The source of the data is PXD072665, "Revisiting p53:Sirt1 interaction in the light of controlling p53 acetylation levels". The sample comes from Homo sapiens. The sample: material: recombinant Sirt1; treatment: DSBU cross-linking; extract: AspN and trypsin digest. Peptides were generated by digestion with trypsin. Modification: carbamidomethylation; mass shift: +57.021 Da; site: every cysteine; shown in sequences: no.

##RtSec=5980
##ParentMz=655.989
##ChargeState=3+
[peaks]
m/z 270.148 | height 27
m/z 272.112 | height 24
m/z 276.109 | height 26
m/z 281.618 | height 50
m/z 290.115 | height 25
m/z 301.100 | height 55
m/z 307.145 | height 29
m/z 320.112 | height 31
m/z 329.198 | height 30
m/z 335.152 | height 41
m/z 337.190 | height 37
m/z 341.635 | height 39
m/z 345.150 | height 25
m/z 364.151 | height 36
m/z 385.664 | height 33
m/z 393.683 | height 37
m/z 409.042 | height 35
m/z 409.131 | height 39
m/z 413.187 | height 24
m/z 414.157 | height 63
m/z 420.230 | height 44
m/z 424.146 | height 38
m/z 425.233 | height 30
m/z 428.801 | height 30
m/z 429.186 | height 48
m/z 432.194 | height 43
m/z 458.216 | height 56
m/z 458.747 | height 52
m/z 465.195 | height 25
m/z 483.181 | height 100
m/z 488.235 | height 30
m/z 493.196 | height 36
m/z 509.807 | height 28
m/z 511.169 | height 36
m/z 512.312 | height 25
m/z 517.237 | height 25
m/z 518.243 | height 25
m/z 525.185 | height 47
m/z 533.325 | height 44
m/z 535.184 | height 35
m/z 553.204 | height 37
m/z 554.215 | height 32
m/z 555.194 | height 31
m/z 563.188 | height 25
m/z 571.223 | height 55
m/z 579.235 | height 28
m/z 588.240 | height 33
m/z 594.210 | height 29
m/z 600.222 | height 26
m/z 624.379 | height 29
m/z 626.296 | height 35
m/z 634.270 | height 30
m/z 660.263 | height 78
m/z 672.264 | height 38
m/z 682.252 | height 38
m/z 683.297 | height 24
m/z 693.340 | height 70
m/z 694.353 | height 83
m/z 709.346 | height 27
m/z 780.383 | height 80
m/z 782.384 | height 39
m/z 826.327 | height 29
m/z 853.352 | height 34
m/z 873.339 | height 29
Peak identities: {"y2 +CK": 307.145, "y3 +I": 420.230, "y4 +L": 533.325, "y5 +C": 693.340, "y6 +S": 780.383, "b6": 709.346, "y2-NH3": 290.115}
Hits: {"IIQCHGSFATASCLICK": "fairly high"}
PTMs: only the fixed ones; Elemental formula: C83H136N24O25S3; Theoretical neutral mass: 1964.9271 Da; Share of listed intensity explained: 13%; Order not fixed by the main ion series: I1-G6, S7-A11, C16-K17